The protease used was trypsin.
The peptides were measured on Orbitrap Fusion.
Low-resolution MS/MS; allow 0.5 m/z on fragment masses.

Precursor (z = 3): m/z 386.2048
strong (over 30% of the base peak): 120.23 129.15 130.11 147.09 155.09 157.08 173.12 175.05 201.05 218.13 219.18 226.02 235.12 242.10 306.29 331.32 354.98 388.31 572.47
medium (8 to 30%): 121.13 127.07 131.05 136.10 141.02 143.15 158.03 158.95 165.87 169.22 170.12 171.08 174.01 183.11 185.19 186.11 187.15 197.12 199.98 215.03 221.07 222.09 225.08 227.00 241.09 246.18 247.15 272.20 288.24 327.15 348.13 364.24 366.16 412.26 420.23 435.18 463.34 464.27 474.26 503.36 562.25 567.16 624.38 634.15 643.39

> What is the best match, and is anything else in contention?
#1 FVSDPHEVVK - 99%

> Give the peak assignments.
120.23: Imm-F; 147.09: y1; 129.15: y1-H2O; 219.18: a2; 354.98: y6^2; 306.29: y5^2 or a3; 246.18: y2; 412.26: y7^2; 474.26: y4

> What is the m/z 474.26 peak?
Identity of m/z 474.26: y4 - the last 4 residues (EVVK), charge 1+.